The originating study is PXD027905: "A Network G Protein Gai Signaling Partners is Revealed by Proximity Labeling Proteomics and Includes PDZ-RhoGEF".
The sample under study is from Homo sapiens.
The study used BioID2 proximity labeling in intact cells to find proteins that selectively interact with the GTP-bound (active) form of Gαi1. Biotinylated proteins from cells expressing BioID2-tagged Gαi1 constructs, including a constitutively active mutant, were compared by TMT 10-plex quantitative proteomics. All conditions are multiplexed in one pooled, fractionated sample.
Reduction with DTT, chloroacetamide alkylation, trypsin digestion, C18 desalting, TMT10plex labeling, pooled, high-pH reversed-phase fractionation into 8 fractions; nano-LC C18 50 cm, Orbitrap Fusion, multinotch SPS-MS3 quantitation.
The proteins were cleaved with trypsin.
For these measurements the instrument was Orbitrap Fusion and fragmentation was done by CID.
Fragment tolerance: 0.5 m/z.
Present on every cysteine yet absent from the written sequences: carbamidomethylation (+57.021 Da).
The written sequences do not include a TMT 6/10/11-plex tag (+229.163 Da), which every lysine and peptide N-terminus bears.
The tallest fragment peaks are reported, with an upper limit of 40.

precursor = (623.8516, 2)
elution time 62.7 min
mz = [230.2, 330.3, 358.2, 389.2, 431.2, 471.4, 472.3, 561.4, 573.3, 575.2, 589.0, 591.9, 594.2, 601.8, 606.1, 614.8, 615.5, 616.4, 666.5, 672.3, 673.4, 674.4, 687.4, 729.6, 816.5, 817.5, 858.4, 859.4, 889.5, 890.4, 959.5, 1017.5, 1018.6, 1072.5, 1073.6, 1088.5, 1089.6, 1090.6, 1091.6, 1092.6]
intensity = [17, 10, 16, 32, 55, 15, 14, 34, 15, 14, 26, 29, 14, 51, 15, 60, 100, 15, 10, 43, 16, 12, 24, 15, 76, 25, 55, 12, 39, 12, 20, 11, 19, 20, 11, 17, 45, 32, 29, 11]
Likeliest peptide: QNTVGETLR (high)
Molecular formula: C49[13C]4H92N15[15N]O18; Monoisotopic mass: 1245.6880 Da; Matched intensity: 36%; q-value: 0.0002
Peak identities:
  330.3 a(1)
  358.2 b(1)
  389.2 y(3)
  573.3 b(3)
  575.2 y(5)
  614.8 prec-H2O++
  672.3 b(4)
  673.4 b(4) isotope
  729.6 b(5)
  858.4 b(6)
  859.4 b(6) isotope
  889.5 y(8)
  890.4 y(8) isotope
  959.5 b(7)
  1072.5 b(8)
  1073.6 b(8) isotope